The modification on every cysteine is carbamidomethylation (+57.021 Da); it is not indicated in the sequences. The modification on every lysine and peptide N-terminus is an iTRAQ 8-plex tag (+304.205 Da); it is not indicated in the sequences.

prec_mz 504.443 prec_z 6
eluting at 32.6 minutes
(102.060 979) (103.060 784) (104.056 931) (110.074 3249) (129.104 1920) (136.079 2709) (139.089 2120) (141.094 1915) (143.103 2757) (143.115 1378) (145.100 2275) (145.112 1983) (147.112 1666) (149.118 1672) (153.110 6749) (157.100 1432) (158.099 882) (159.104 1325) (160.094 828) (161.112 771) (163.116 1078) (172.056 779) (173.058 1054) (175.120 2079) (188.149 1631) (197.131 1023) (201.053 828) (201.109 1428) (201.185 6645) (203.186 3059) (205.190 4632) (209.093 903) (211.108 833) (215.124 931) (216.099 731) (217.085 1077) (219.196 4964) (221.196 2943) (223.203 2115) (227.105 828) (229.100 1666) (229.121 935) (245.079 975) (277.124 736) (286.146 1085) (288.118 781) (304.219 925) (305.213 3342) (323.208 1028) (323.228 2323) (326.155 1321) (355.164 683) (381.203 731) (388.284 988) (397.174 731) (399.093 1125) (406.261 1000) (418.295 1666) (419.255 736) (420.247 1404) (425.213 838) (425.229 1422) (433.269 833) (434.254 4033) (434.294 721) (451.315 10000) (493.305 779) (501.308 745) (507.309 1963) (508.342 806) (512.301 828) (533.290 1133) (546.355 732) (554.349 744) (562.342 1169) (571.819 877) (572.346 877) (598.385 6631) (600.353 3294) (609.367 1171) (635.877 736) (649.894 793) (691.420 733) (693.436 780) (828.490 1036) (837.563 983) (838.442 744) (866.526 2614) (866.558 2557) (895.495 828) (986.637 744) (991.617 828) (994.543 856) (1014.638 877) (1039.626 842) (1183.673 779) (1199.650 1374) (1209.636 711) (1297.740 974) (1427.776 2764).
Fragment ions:
mz,ion
451.315,y1
598.385,y2
434.254,b1
305.213,tag ion
600.353,b5++
1427.776,b7
866.558,b2
507.309,b3++
828.490,y4
406.261,a1
104.056,imm. M
649.894,b6++
434.294,y1-NH3
Putative peptide: EKFEGVELNTDEPPMVFK (high, 99%)
Modified residues: only the fixed ones; Formula: C116[13C]21H217N30[15N]3O40S; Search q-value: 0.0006; Protein: Ubiquitin carboxyl-terminal hydrolase (USP14, A0ABI7WMJ3); Species: Felis catus; Neutral mass: 3020.614 Da; Residues the ladder does not order: E4-G5, L8-P14, M15-V16

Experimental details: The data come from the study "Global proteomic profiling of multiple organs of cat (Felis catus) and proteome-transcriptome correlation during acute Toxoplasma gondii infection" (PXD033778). Organism of origin: Felis catus. The sample: time: 7 days post-infection. The peptides come from proteins digested with trypsin. The instrument used was TripleTOF 5600.